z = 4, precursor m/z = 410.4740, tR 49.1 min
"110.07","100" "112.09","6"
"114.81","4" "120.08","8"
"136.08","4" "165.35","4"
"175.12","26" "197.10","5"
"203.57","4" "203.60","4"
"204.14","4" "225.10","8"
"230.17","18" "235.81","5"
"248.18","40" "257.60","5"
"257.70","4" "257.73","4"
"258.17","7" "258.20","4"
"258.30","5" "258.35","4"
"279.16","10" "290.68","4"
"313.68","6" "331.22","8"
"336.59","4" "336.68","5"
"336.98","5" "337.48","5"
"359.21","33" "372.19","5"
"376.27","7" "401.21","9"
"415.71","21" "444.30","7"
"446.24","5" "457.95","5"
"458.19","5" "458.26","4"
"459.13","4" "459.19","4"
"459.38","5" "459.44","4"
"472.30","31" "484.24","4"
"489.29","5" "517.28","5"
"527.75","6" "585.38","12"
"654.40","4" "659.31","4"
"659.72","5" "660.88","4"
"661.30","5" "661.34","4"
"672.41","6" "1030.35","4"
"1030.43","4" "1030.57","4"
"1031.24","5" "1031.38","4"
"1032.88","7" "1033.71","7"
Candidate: [TMT6plex]-ELLSHSADRPER, almost certain
Mods: a TMT 6/10/11-plex tag on the N-terminus; Elemental formula: C66[13C]4H116N21[15N]O23; Theoretical neutral mass: 1637.8688 Da; Mass error: -1.2 ppm; Share of listed intensity explained: 57%; Bonds covered: 10 of 11; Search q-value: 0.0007; Protein: Guanine nucleotide exchange factor VAV2 (Vav2, Q60992); Protein positions: 340-351; Species: Mus musculus; Order not fixed by the main ion series: P10-E11
Peak annotations: y(1)+ +R = 175.12; y(3)+ +PE = 401.21; y(4)++ +R = 279.16; y(5)++ +D = 336.68; y(6)++ +A = 372.19; y(7)++ +S = 415.71; y(8)++ +H = 484.24; y(9)++ +S = 527.75; b(1)+ +[TMT6plex]-E = 359.21; b(2)+ +L = 472.30; b(3)+ +L = 585.38; b(4)+ +S = 672.41; b(4)-H2O+ = 654.40; a(1)+ = 331.22; a(2)+ = 444.30; int SH-CO = 197.10; int SH = 225.10; immonium H = 110.07; immonium R-NH3 = 112.09; tag ion = 230.17

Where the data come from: Source organism: Mus musculus. The sample: material: primary lung fibroblasts; tmt channels: control, hypoosmotic, hyperosmotic, low temperature, high temperature (duplicates) mixed in one run. Proteins were subjected to digestion with trypsin. Note that the data were acquired on Q Exactive with HCD fragmentation.